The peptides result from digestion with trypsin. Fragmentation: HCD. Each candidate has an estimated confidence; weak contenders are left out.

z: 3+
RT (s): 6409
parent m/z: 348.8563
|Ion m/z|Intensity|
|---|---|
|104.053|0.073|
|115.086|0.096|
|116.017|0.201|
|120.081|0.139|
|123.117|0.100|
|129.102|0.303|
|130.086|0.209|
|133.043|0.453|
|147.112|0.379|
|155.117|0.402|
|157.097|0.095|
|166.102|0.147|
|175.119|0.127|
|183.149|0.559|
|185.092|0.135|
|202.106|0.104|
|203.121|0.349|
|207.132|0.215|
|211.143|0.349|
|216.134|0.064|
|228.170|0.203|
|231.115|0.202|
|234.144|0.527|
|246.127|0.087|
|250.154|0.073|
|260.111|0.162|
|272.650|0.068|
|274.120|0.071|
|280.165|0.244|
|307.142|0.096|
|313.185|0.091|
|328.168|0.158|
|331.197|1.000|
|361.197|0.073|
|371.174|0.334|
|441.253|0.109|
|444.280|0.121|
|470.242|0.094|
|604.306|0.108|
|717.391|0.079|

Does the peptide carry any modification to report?
Yes, the peptide is modified: carbamidomethylation on C5.

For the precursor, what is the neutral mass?
Using (m/z − 1.00728) × 3, the mass is 1043.547 Da.

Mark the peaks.
147.112 [y1], 234.144 [y2], 331.197 [y3], 166.102 [y3 2+], 444.280 [y4], 604.306 [y5], 717.391 [y6], 231.115 [b2], 328.168 [b3], 441.253 [b4], 129.102 [y1-H2O], 130.086 [y1-NH3], 216.134 [y2-H2O], 313.185 [y3-H2O], 157.097 [y3-H2O 2+], 203.121 [a2], 183.149 [int(PI-CO)], 185.092 [int(PS)], 211.143 [int(PI)], 246.127 [int(IC[+57.0215]-CO)], 274.120 [int(IC[+57.0215])], 371.174 [int(PIC[+57.0215])], 104.053 [imm M], 133.043 [imm C(cam)]

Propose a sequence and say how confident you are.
{"VMPIC[+57.0215]LPSK": "firm, 99%"}

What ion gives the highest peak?
The peak at m/z 331.197 is y3: the last 3 residues (PSK), charge 1+.